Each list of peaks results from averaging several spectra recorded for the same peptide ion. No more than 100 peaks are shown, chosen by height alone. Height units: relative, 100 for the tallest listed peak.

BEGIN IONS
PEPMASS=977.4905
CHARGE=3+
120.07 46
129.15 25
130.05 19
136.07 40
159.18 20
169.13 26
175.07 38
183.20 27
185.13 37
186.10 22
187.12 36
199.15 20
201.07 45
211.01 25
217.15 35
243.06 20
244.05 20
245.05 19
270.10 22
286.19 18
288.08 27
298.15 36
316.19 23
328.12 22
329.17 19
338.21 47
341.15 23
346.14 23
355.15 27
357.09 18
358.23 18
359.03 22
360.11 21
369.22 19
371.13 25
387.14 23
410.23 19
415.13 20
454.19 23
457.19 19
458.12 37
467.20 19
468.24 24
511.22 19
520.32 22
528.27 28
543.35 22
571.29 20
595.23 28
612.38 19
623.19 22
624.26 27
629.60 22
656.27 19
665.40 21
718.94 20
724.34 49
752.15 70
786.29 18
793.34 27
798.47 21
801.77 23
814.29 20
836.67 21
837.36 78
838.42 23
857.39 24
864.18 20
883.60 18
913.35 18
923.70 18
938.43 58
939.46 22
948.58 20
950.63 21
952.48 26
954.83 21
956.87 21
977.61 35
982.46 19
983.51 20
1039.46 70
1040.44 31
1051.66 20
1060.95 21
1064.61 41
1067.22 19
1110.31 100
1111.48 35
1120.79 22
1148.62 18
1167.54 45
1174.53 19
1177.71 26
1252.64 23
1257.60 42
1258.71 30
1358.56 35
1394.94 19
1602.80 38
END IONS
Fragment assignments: Imm-F (120.07), Imm-Y (136.07), Imm-W (159.18), y1 (175.07), b3-H2O (270.10), b3 (288.08), y4(2+) (298.15), y2 (338.21), b4-H2O (369.22), b4 (387.14), b5 (458.12), y3 (467.20), y8(2+) (520.32), b6 (571.29), y4 (595.23), b13-H2O(2+) (612.38), y5 (724.34), y13(2+) (801.77), b8 (814.29), y6 (837.36), y6 M+1 (838.42), y7 (938.43), y7 M+1 (939.46), b10-H2O (982.46), y8 (1039.46), y8 M+1 (1040.44), y9 (1110.31), y9 M+1 (1111.48), y10 (1257.60), y10 M+1 (1258.71), y11 (1358.56), y13 (1602.80)
Possible sequences:
* ATDVALGWSVALGSPFTFATTLEQEYR - almost certain
Molecular formula: C134H200N32O42
Calculated mass: 2929.4498 Da
Explained intensity: 41%
Bonds covered: 17 of 26

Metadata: The biological source of the sample is Zea mays. Fragmentation mode: HCD. Fragment tolerance: 0.5 m/z.